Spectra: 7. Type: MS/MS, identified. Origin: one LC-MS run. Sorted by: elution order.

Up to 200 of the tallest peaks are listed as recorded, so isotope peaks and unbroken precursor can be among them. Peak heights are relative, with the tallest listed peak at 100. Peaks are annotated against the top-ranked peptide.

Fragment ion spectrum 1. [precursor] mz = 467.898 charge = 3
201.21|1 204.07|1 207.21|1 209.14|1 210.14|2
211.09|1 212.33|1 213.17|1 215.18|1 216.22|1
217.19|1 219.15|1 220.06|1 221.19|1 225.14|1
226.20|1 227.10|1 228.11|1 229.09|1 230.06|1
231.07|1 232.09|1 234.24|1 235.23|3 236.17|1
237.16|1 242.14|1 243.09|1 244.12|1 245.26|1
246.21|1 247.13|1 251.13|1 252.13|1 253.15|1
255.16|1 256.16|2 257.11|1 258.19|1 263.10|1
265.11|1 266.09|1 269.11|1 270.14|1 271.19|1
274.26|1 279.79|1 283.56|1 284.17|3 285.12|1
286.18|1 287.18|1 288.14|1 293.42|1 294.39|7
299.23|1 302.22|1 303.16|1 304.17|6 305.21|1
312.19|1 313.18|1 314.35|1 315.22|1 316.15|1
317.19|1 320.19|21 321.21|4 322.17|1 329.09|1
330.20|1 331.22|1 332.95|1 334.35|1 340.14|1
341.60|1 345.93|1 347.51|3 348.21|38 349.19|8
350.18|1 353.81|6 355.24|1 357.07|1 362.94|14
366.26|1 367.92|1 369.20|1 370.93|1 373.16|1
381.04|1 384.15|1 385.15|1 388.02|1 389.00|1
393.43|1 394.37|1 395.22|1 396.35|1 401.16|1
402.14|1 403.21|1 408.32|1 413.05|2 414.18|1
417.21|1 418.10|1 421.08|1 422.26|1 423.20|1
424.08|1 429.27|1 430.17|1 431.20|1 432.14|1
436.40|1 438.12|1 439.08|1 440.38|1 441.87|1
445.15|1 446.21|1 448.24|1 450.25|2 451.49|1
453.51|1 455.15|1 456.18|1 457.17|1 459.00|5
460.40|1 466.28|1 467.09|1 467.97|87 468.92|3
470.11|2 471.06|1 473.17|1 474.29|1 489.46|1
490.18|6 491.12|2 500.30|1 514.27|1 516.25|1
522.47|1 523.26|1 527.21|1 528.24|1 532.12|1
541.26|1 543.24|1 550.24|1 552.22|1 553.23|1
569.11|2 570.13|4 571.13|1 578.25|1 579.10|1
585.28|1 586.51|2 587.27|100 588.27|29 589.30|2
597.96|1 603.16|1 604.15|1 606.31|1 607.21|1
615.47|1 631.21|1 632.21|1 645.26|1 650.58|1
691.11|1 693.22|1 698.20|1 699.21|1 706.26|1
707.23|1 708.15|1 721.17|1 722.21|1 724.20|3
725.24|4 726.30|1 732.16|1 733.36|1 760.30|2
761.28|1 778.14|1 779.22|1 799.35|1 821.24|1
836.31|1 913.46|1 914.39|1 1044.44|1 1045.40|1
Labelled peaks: 587.27: y10 2+
Peptide: TAGQMNTIDHSVK - 90%

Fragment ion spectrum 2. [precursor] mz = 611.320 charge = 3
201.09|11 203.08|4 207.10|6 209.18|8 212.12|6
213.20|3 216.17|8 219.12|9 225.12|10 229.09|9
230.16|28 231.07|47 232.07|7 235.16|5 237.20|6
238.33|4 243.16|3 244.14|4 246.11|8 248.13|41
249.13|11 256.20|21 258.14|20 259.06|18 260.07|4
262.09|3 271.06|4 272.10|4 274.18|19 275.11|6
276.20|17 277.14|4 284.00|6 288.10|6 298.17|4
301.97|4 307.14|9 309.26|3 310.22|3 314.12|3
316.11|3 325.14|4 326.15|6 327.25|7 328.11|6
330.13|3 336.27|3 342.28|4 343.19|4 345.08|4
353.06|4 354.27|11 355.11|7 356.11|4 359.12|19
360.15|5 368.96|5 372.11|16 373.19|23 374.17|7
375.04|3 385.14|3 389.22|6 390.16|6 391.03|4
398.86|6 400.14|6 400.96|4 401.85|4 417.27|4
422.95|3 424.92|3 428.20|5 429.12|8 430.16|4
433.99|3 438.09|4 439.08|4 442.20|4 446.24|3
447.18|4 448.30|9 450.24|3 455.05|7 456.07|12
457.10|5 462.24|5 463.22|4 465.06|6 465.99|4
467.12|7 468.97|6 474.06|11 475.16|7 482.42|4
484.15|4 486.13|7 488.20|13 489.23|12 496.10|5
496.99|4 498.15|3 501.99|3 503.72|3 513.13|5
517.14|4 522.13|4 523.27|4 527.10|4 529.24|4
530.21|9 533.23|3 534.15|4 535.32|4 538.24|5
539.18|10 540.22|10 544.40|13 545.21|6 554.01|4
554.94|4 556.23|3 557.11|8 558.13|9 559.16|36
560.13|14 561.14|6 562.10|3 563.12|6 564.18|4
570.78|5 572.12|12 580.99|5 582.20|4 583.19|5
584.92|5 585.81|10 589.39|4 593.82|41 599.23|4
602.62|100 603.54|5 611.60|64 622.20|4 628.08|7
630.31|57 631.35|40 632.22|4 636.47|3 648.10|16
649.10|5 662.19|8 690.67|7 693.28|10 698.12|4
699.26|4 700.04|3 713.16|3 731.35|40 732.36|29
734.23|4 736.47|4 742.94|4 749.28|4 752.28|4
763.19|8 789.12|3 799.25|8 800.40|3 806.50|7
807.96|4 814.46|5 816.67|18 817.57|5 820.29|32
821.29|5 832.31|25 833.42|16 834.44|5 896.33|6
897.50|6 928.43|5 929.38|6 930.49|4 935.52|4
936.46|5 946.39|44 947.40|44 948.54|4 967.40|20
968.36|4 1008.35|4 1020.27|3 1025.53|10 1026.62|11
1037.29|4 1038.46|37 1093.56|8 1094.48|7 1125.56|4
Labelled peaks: 201.09: b2, 230.16: y2-H2O, 248.13: y2, 448.30: y4, 572.12: b5, 585.81: b10 2+, 662.19: y6, 693.28: b12 2+, 799.25: y7, 800.40: y7 13C, 816.67: y14 2+, 936.46: y8
Peptide: SIFSHPNLHHVDSLTK - 90%

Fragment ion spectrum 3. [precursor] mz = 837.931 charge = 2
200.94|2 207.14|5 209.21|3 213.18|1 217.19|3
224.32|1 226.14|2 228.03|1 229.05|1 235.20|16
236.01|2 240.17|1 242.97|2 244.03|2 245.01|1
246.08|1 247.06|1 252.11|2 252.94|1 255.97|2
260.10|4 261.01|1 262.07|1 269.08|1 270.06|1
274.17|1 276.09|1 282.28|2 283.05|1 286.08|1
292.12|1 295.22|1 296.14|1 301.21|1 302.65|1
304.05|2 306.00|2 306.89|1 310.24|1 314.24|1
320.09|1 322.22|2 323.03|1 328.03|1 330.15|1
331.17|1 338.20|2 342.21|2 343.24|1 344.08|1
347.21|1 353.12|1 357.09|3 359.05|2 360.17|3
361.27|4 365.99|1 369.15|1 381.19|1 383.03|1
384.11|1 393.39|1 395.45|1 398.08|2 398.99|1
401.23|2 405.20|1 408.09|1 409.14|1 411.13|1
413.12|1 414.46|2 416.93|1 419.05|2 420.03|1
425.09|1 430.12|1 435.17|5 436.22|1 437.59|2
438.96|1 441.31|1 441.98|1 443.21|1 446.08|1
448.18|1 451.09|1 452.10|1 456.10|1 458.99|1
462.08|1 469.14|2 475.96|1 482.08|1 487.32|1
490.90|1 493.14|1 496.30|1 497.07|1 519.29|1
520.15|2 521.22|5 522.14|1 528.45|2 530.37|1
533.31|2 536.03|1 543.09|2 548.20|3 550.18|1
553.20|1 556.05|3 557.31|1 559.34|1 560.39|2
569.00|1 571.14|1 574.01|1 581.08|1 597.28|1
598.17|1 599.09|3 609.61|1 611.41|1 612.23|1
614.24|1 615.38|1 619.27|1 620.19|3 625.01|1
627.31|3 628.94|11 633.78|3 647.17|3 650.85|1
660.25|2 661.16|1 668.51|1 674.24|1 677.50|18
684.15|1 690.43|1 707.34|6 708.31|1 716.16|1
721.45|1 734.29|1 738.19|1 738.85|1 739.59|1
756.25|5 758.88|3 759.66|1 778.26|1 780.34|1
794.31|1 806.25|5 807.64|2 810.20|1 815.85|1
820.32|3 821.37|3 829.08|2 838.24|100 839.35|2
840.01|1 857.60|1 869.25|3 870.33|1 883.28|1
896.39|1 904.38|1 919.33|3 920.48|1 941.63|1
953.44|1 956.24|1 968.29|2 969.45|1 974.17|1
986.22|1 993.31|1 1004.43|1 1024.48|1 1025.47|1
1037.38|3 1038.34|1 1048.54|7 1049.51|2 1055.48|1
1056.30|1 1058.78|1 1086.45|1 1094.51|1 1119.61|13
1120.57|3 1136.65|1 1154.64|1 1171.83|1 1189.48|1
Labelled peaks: 260.10: y2, 304.05: b3-H2O, 322.22: b3, 361.27: y3, 401.23: b4-H2O, 419.05: b4, 521.22: y4, 522.14: y4 13C, 556.05: b5, 560.39: y10 2+, 620.19: y5, 627.31: b6, 628.94: y11 2+, 677.50: y12 2+, 707.34: y6, 708.31: y6 13C, 756.25: b7, 758.88: y13 2+, 806.25: y7, 829.08: precursor-H2O 2+, 869.25: b8, 870.33: b8 13C, 919.33: y8, 920.48: y8 13C, 968.29: b9, 969.45: b9 13C, 1037.38: b10-H2O, 1038.34: b10-H2O 13C, 1048.54: y9, 1049.51: y9 13C, 1055.48: b10, 1056.30: b10 13C, 1119.61: y10, 1120.57: y10 13C, 1154.64: b11
Peptide: SAYPHAEIVSVC[Carbamidomethyl]TIK - 99%

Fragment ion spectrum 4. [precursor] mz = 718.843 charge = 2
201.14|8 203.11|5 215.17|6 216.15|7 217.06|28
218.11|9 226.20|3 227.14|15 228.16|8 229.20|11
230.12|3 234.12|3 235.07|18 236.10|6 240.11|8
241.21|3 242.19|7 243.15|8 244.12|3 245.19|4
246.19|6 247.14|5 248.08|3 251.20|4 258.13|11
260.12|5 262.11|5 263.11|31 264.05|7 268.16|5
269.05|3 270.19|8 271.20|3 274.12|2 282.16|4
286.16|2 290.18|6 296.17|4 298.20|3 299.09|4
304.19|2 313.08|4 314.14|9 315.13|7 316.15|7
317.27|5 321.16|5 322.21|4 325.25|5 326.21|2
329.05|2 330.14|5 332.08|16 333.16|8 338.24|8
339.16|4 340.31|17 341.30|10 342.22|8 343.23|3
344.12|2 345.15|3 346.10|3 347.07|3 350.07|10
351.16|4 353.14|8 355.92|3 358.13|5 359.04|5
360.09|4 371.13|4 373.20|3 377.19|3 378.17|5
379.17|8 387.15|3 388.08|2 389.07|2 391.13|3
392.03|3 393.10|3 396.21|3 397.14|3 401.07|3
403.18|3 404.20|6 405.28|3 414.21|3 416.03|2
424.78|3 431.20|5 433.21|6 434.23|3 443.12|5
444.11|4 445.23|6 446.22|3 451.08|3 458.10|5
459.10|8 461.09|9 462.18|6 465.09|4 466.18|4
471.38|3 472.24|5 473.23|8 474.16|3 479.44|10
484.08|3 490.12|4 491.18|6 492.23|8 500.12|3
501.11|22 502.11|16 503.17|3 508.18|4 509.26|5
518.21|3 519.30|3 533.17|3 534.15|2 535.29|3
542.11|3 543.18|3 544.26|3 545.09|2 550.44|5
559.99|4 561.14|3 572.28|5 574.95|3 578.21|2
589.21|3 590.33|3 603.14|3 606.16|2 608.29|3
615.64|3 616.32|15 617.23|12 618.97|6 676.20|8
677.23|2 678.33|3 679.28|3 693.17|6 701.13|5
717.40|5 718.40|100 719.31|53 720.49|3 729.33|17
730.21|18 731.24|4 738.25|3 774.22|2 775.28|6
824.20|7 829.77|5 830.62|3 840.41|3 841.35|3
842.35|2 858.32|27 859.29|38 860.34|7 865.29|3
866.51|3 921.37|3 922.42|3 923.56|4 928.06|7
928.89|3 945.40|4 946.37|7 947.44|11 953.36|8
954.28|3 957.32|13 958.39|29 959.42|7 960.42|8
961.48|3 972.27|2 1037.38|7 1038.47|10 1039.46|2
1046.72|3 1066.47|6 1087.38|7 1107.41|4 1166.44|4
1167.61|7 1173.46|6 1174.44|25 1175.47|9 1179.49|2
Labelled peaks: 240.11: b2-H2O, 258.13: b2, 262.11: y2, 353.14: b3-H2O, 371.13: b3, 387.15: y4-NH3, 404.20: y4, 518.21: y5-NH3, 535.29: y5, 953.36: y9, 954.28: y9 13C, 1066.47: y10, 1179.49: y11
Peptide: EQIIEMSAMAADK - 90%

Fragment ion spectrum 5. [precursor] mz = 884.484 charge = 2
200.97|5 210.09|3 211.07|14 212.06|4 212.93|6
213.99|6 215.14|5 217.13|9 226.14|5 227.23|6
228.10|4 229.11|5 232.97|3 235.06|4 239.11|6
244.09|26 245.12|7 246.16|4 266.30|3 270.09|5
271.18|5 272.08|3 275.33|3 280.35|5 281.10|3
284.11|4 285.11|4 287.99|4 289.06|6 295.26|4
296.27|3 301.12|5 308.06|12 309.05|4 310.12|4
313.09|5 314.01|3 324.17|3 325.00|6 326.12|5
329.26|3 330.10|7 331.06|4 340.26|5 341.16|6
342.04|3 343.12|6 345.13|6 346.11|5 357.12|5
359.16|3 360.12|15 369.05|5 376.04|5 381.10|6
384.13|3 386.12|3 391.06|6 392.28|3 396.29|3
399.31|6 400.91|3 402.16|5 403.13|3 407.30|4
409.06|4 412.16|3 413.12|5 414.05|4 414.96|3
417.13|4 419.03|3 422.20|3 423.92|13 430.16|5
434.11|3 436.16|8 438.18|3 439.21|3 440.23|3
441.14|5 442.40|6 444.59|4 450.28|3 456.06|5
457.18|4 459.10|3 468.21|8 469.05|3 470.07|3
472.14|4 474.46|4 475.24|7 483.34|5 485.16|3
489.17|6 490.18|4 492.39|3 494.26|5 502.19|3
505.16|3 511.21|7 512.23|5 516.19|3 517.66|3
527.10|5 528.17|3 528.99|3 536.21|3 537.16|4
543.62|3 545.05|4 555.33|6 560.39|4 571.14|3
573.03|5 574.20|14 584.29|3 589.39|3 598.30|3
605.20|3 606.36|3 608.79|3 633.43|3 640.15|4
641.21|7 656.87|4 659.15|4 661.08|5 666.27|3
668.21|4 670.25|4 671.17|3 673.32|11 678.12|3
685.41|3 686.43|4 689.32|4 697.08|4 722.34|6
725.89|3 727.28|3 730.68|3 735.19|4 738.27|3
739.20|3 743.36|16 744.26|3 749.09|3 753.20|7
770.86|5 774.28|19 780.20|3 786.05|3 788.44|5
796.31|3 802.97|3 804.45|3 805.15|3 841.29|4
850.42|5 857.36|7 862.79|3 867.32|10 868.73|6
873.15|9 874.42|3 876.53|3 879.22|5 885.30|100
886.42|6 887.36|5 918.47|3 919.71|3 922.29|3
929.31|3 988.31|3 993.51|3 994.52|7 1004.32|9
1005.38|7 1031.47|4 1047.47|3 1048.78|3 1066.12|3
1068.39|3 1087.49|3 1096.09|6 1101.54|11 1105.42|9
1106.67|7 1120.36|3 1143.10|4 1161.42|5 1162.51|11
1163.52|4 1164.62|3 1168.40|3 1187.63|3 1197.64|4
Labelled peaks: 284.11: b3, 289.06: y2, 489.17: y4, 494.26: b5, 589.39: b6-H2O, 689.32: y6, 743.36: y13 2+, 804.45: y7, 850.42: b8, 918.47: y8, 1047.47: y9, 1161.42: y10
Peptide: GIIPIINENDTVTVNR - 90%

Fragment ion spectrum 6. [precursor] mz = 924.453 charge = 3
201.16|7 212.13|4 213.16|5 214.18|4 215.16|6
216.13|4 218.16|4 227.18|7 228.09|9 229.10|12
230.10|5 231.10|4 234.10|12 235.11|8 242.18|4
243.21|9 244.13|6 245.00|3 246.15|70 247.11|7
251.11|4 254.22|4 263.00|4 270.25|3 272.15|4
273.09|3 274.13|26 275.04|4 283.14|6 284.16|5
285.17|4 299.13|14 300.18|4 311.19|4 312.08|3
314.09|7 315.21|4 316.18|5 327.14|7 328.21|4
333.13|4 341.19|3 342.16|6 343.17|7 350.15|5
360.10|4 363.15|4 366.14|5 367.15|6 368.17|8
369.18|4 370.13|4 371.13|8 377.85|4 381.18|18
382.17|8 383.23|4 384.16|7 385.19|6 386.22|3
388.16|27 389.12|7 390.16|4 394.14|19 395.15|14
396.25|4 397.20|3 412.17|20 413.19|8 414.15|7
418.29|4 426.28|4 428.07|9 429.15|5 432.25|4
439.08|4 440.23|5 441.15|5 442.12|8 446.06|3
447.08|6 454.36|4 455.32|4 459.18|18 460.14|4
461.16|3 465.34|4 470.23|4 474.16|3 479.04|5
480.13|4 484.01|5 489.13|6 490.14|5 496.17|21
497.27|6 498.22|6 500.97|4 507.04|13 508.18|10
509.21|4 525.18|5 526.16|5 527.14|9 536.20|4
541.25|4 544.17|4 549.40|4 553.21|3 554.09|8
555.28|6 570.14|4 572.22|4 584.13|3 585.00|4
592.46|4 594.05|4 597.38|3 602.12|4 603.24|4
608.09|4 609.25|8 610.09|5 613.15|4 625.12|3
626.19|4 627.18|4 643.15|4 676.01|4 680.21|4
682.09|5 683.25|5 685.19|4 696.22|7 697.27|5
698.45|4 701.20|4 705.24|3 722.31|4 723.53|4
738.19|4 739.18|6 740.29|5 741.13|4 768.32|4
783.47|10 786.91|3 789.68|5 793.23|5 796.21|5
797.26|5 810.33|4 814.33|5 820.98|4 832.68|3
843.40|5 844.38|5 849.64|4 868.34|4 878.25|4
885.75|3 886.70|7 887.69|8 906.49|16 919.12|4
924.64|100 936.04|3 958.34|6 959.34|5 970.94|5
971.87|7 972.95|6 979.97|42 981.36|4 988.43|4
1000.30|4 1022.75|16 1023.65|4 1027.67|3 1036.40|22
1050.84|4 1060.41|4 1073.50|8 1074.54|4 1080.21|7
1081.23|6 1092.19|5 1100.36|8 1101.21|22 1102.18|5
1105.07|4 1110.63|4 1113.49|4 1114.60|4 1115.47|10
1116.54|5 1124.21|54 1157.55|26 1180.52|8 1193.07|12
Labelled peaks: 234.10: y2, 246.15: a2, 274.13: b2, 371.13: b3-NH3, 381.18: y3, 388.16: b3, 389.12: b3 13C, 442.12: b4-NH3, 459.18: b4, 460.14: b4 13C, 496.17: y4, 497.27: y4 13C, 572.22: b5, 609.25: y5, 696.22: y6, 814.33: b7, 843.40: y7, 958.34: y8, 959.34: y8 13C, 979.97: y17 2+, 1036.40: y18 2+, 1073.50: y9, 1074.54: y9 13C, 1157.55: y20 2+, 1193.07: y21 2+
Peptide: C[Carbamidomethyl]LNALEIPNRGELAFDDFSIDFSK - 99%

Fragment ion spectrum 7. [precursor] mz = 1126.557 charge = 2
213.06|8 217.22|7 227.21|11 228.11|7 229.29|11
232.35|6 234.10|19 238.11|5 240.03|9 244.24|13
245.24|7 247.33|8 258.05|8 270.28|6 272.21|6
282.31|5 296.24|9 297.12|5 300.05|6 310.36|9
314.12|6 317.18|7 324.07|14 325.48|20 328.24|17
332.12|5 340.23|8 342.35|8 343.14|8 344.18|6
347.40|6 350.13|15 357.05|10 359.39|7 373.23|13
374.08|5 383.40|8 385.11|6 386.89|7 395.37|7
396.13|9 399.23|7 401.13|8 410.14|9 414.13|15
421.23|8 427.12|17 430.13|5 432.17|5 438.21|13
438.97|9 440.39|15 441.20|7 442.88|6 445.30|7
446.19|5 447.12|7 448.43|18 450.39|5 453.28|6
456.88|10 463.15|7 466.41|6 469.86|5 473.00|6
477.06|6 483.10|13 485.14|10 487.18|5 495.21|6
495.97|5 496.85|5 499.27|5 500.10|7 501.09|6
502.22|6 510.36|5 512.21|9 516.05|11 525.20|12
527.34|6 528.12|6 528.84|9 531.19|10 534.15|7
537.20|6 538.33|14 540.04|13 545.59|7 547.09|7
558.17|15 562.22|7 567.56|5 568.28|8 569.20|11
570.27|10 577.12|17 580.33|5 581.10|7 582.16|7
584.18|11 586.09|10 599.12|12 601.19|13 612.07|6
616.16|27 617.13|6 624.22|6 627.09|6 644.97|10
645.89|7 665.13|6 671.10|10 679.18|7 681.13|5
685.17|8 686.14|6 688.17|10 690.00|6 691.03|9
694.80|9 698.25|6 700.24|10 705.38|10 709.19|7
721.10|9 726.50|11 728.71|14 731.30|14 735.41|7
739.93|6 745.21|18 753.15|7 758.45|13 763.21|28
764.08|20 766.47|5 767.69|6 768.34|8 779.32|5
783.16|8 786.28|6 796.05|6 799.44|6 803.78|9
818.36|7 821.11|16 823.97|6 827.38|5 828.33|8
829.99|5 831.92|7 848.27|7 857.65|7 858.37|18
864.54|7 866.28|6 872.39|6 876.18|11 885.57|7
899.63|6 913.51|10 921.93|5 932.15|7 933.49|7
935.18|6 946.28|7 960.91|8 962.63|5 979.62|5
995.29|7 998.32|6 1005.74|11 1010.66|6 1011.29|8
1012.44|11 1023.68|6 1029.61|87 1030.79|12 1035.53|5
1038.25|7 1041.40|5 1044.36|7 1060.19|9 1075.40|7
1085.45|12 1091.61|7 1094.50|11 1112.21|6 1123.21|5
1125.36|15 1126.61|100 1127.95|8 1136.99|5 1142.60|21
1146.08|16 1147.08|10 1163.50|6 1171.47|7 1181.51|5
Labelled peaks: 234.10: y2, 238.11: b3-H2O, 343.14: b4, 396.13: b5-H2O, 414.13: b5, 483.10: b6-H2O, 599.12: b7-NH3, 616.16: b7, 617.13: b7 13C, 745.21: b8-H2O, 763.21: b8, 848.27: a9, 858.37: b9-H2O, 1029.61: y9, 1030.79: y9 13C, 1142.60: y10
Peptide: [Gln->pyro-Glu]-QSGSASDM[Oxidation]IFSIPELIETLSK - 99%

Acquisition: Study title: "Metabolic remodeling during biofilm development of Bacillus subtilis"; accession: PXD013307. Sampled organism(s): Bacillus subtilis subsp. subtilis NCIB 3610 = ATCC 6051 = DSM 10. The sample: strain: NCIB 3610; material: pellicle biofilm cells; time: 32 h. Peptides were produced with trypsin as the protease. The experiment used HCD for fragmentation. Low-resolution MS/MS; allow 0.5 m/z on fragment masses.